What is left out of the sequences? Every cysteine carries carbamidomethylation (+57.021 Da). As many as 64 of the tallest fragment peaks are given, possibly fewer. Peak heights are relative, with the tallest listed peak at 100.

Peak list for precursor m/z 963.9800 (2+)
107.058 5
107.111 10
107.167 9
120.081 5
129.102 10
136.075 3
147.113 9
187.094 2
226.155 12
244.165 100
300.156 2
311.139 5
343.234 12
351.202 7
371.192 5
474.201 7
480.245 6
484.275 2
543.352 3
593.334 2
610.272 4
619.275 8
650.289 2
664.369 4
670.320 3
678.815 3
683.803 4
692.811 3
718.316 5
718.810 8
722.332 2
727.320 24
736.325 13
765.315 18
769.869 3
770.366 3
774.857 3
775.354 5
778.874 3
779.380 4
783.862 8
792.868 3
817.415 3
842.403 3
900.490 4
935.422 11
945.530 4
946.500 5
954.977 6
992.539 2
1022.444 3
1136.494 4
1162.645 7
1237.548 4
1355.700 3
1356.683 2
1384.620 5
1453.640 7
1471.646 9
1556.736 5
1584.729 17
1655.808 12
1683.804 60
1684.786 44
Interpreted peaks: 120.081 F immonium; 129.102 y_1-H2O; 136.075 Y immonium; 147.113 y_1; 226.155 y_2-H2O; 244.165 y_2; 343.234 y_3; 543.352 y_5; 610.272 b_11-H2O 2+; 619.275 b_11 2+; 650.289 b_5; 683.803 b_12-H2O 2+; 692.811 b_12 2+; 727.320 b_13-H2O 2+; 736.325 b_13 2+; 765.315 b_6; 783.862 b_14-H2O 2+; 792.868 b_14 2+; 842.403 b_15 2+; 935.422 b_8; 954.977 prec-H2O 2+; 992.539 y_9; 1022.444 b_9; 1136.494 b_10; 1162.645 y_11; 1237.548 b_11; 1384.620 b_12; 1453.640 b_13-H2O; 1471.646 b_13; 1556.736 a_14; 1584.729 b_14; 1655.808 a_15; 1683.804 b_15
ID: YRDSQDGISNTFSIVPK, very high
PTMs: none | Explained intensity: 69% | Cleavages seen: 11 of 16 | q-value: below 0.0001 | Observed mass: 1925.945 Da | Order not fixed by the main ion series: Y1-Q5, G7-I8

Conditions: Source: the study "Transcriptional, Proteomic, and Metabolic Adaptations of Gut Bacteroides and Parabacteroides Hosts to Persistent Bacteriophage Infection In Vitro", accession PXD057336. Proteolytic enzyme: trypsin. For these measurements the instrument was Orbitrap Exploris 480 and fragmentation was done by HCD.